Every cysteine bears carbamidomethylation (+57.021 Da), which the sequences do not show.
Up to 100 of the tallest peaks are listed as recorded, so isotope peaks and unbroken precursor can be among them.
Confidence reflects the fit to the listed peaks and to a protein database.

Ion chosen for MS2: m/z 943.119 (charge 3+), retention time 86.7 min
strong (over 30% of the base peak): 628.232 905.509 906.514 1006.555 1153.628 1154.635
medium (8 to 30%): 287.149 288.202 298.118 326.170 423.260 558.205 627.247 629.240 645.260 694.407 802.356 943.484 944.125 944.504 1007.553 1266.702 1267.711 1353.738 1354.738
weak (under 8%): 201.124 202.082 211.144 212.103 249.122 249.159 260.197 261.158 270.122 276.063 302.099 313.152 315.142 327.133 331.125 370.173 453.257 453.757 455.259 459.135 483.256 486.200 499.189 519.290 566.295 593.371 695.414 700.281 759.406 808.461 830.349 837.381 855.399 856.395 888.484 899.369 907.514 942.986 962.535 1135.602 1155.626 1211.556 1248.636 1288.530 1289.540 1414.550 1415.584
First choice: QWSNEPIDCTGWSLFTPNTGIYLK (99%)
Modified residues: only the fixed ones | Calculated monoisotopic mass: 2826.3323 Da | Share of listed intensity explained: 78% | Cleavages seen: 14 of 23 | Organism: Dreissena polymorpha | Observed mass: 2826.335 Da | Stretches of unproven order: Q1-W2, S3-E5, P6-I7, D8-G11, G20-I21, L23-K24
Identified fragments: 201.124 -> int(SL), 202.082 -> int(SN), 211.144 -> int(PI), 212.103 -> int(PN), 249.122 -> int(FT), 260.197 -> y2+, 261.158 -> int(LF), 276.063 -> int(DC), 287.149 -> a2+, 298.118 -> b2-NH3+, 313.152 -> int(TPN), 315.142 -> b2+, 326.170 -> int(PID), 331.125 -> int(SNE), 370.173 -> int(PNTG), 423.260 -> y3+, 453.257 -> y8++, 453.757 -> y8++ iso1, 483.256 -> int(PNTGI), 486.200 -> int(PIDC), 499.189 -> b4-NH3+, 593.371 -> y5+, 627.247 -> b5-H2O+, 628.232 -> b5-NH3+, 629.240 -> b5-NH3+ iso1, 645.260 -> b5+, 694.407 -> y6+, 695.414 -> y6+ iso1, 808.461 -> y7+, 837.381 -> b7-H2O+, 855.399 -> b7+, 856.395 -> b7+ iso1, 888.484 -> y8-NH3+, 905.509 -> y8+, 906.514 -> y8+ iso1, 907.514 -> y8+ iso2, 1006.555 -> y9+, 1007.553 -> y9+ iso1, 1135.602 -> y10-H2O+, 1153.628 -> y10+, 1154.635 -> y10+ iso1, 1266.702 -> y11+, 1267.711 -> y11+ iso1, 1288.530 -> b11+, 1289.540 -> b11+ iso1, 1353.738 -> y12+, 1354.738 -> y12+ iso1

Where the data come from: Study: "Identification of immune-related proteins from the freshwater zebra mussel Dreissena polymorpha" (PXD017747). Species: Dreissena polymorpha. The digesting enzyme was trypsin. Spectra from Q Exactive HF.